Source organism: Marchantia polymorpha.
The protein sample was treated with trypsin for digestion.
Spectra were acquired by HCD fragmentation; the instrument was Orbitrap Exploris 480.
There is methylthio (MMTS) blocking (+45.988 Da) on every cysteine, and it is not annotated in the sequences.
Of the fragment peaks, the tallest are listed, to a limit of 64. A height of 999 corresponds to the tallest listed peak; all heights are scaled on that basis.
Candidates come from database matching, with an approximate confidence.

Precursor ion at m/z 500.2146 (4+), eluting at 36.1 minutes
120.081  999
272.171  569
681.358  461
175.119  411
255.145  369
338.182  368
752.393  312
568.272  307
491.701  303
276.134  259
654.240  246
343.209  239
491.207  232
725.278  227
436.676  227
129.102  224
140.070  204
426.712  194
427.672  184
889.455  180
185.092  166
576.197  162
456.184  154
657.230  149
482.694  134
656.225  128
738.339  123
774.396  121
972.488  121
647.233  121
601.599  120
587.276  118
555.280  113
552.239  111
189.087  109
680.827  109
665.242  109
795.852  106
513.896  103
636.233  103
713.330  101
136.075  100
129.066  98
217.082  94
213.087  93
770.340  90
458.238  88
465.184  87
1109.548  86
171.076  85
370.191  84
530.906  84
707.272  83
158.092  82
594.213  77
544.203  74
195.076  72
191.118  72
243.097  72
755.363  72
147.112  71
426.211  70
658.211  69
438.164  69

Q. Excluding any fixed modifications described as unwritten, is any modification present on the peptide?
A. Yes - acetylation on the N-terminus and oxidation on M10.

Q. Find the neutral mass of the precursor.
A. 1996.829 Da, i.e. (m/z − 1.00728) × 4.

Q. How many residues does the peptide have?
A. 17 amino acid residues.

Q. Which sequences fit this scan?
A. [Acetyl]-AETDDGGHHM[Oxidation]HALTEYR
Confidence in the match: very strong, 99%

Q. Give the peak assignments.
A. 175.119 y1; 338.182 y2; 568.272 y4; 681.358 y5; 752.393 y6; 889.455 y7; 587.276 y9++; 770.340 y13++; 513.896 y13+++; 552.239 y14+++; 243.097 b2; 158.092 y1-NH3; 972.488 y8-CH4SO; 1109.548 y9-CH4SO; 555.280 y9-CH4SO++; 738.339 y13-CH4SO++; 136.075 immonium Y

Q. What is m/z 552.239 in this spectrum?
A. The ion observed at m/z 552.239 is y14+++. It represents the last 14 residues (DDGGHHMHALTEYR), charge 3+.

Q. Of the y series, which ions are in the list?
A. y1, y2, y4, y5, y6, y7, y9, y13 and y14.

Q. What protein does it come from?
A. AAA+ ATPase domain-containing protein (AXG93_2550s1050, A0A176VLC5), residues 2 to 18 (shared; other genes: 1).